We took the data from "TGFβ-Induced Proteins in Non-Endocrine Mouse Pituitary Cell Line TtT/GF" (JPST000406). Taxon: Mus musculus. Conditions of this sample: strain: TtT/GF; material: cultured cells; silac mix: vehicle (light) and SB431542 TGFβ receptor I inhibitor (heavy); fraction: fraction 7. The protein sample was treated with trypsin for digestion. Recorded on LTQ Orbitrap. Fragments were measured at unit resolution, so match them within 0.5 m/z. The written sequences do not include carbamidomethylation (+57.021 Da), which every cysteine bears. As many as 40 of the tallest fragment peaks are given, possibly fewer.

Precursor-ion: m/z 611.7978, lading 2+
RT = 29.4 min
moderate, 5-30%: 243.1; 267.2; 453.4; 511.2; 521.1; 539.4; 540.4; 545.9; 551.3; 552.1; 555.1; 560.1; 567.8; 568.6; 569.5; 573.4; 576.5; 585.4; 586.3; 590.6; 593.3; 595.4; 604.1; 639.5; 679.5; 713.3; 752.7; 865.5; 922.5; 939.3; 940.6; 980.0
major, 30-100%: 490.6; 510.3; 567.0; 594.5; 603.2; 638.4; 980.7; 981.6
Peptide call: NQDNLQGWNK[Label:13C(6)]
Match confidence: 0.99
Other candidates: n/a
Mods: a heavy SILAC label on K10; Theoretical neutral mass: 1221.5834 Da; Intensity explained: 48%; Cleavages seen: 7 of 9; Protein match: UMP-CMP kinase (Cmpk1, Q9DBP5); Measured neutral mass: 1221.581 Da
Peaks accounted for:
b(2): 243.1
y(2): 267.2
y(3): 453.4
y(4): 510.3
y(4) 13C: 511.2
y(9) 2+: 555.1
b(5): 585.4
precursor-H2O 2+: 603.2
y(5): 638.4
y(5) 13C: 639.5
b(6): 713.3
y(7): 865.5
y(8): 980.7
y(8) 13C: 981.6